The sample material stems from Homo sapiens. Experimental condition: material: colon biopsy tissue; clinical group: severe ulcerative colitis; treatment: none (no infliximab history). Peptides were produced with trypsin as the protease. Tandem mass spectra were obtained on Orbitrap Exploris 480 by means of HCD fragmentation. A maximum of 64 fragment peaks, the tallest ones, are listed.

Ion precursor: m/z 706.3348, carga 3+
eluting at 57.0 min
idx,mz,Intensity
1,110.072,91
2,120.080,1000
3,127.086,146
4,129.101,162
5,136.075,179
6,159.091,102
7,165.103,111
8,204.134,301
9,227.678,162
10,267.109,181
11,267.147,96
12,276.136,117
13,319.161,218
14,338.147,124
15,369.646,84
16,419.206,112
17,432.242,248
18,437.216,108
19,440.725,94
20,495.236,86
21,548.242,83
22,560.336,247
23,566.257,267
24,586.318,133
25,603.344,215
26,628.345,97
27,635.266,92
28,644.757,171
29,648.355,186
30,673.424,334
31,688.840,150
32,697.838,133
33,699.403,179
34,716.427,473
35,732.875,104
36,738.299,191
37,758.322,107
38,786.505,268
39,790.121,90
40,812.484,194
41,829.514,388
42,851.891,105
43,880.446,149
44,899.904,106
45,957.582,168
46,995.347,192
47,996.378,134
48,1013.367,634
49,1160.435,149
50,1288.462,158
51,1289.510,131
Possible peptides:
1. EHAVEGDC[+57.0215]DFQLLK[+43.0058]LDGK, probability 0.90
Mods: carbamidomethylation on C8 and carbamylation on K14 | Error: -3.3 ppm | Intensity explained: 63% | Organism: Homo sapiens | Residues the ladder does not order: E1-H2, G6-D7, C8-D9, G17-K18
Assigned peaks: imm(H) 110.07 | imm(F) 120.08 | y1-H2O 129.10 | y2 204.13 | b2 267.11 | internal FQ 276.14 | y3 319.16 | b3 338.15 | b4-H2O 419.21 | y4 432.24 | b4 437.22 | b5-H2O 548.24 | b5 566.26 | y5-NH3 586.32 | y5 603.34 | b11++ 644.76 | y6-NH3 699.40 | y6 716.43 | b7 738.30 | y7-NH3 812.48 | y7 829.51 | y8 957.58 | b9-H2O 995.35 | b9 1013.37 | b10 1160.44